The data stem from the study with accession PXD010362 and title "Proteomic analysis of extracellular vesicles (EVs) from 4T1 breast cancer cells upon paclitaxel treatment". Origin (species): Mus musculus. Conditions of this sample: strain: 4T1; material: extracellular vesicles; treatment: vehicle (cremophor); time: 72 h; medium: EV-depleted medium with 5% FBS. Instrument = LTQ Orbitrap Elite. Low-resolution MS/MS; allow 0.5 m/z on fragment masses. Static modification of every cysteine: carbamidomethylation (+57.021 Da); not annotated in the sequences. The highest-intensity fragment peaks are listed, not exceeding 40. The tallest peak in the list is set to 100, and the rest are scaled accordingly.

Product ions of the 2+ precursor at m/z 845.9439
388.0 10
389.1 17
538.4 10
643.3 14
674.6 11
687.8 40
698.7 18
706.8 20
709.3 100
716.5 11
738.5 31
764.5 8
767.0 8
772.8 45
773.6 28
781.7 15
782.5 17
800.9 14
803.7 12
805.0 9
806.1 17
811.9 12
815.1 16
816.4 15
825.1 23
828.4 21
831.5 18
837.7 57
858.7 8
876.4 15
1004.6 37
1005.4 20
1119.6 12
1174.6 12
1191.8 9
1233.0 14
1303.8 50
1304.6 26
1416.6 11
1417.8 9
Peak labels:
mz,ion
388.0,b4 or y3
716.5,y6
738.5,y13^2
772.8,b14^2
876.4,y7
1004.6,y8
1005.4,y8+i
1119.6,y9
1174.6,b11
1303.8,y11
1304.6,y11+i
1416.6,b13
1417.8,b13+i
Top hit: SKGDALDKCQAELKK
Match confidence: very strong, 99%
Modifications: only the fixed ones; Formula: C70H123N21O25S; Cleavages seen: 9 of 14; Protein: BAR/IMD domain-containing adapter protein 2 (Baiap2, Q8BKX1); Residues: 129-143; Protein's organism: Mus musculus; Precursor neutral mass: 1689.873 Da